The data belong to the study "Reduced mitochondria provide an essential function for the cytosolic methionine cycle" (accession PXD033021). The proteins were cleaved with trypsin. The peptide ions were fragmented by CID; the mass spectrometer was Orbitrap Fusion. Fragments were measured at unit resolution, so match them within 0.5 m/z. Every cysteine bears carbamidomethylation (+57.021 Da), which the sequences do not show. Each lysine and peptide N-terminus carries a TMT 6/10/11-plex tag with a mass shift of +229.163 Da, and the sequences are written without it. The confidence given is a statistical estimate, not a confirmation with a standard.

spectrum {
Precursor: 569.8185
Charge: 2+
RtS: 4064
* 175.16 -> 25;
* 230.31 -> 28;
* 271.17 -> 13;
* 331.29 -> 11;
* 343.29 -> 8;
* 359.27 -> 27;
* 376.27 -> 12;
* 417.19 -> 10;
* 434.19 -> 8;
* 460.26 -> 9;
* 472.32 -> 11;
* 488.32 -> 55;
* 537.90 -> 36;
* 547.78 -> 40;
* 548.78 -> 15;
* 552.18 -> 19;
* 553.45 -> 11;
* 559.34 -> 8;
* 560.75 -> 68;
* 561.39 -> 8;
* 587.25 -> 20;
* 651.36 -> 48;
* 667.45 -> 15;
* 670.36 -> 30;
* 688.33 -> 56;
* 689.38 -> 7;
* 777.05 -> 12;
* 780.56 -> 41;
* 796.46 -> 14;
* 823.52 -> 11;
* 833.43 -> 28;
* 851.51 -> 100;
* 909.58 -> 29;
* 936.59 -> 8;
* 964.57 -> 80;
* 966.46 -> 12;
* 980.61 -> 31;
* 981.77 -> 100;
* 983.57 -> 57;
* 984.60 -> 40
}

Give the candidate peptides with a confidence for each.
{"EEVTYLR": "99%"}

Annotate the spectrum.
y1 175.16, y2-NH3 271.17, a1 331.29, b1 359.27, y3-NH3 434.19, a2 460.26, b2 488.32, a3 559.34, prec-H2O++ 560.75, b3 587.25, y5 651.36, b4-H2O 670.36, b4 688.33, b4 isotope 689.38, y6 780.56, a5 823.52, b5-H2O 833.43, b5 851.51, a6 936.59, b6 964.57